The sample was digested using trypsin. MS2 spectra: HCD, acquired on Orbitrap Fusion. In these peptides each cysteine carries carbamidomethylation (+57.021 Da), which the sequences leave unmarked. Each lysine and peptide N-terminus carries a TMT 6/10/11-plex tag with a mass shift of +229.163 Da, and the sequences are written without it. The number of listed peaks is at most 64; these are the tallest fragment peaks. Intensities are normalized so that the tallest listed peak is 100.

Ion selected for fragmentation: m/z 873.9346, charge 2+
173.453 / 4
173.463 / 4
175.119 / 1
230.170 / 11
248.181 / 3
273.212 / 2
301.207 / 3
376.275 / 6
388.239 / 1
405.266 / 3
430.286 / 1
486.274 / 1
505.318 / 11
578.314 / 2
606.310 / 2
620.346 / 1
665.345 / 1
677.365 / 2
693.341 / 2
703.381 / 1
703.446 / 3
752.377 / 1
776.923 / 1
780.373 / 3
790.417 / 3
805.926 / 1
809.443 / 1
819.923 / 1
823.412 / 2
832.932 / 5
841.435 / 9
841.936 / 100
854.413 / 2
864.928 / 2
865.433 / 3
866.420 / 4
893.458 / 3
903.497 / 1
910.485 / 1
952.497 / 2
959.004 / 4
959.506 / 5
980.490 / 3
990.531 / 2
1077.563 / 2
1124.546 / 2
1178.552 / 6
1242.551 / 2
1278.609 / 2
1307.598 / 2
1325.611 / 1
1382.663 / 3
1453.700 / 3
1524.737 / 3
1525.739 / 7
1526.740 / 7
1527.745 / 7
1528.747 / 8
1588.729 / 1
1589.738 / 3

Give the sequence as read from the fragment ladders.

The uncharged mass of the precursor at m/z 873.9346 (2+) is 1745.855 Da.

y ions in order from the C-terminus, measured from water plus a proton (19.018):
y1 376.275: +357.257 = K(+229.16)
y2 505.318: +129.043 = E
y3 620.346: +115.028 = D
y5 854.413: +234.067 = a gap consistent with M(+15.99) + S
The whole peptide (MH+) lies 892.45 above the last y ion, matching a stretch of undetermined residues

With a proton (1.007) as the starting point, the b ladder from the N-terminus reads:
b1 301.207: +300.200 = A with the terminal +229.16
b2 388.239: +87.032 = S
b? 606.310: +218.071 = a gap consistent with A + M(+15.99), or M + S
b? 693.341: +87.031 = S
b? 780.373: +87.032 = S
b? 893.458: +113.085 = L/I
b? 980.490: +87.032 = S
b? 1242.551: +262.061 = a gap consistent with D + M(+15.99), or M + M
Between the last b ion and the whole peptide (MH+ - H2O): 486.30 = a gap consistent with E + K(+229.16)

Across the two ladders, b 980.490 to the complement of y 620.346: 147.03 = M(+15.99)

Partial sequence: AS<218.071>SSLSM(ox)DEK. L = Leu or Ile.

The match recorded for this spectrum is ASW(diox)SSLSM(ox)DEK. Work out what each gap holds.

Gap 218.071 -> W(diox) (218.069)
Whole peptide: calculated 1745.855 Da, measured 1745.855.

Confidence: 0.90
Peaks accounted for:
841.936: prec-CH4SO++
505.318: y2
230.170: cleaved tag
1178.552: b9-CH4SO
376.275: y1
780.373: b5
865.433: prec-H2O++ isotope
893.458: b6
301.207: b1
980.490: b7
790.417: y5-CH4SO
1382.663: y10-CH4SO
273.212: a1
578.314: a3
864.928: prec-H2O++
1242.551: b9
1077.563: y8-CH4SO
693.341: b4
606.310: b3
952.497: a7
854.413: y5
990.531: y7-CH4SO
1307.598: b10-CH4SO
703.381: y4-CH4SO
620.346: y3
752.377: a5
388.239: b2
903.497: y6-CH4SO
665.345: a4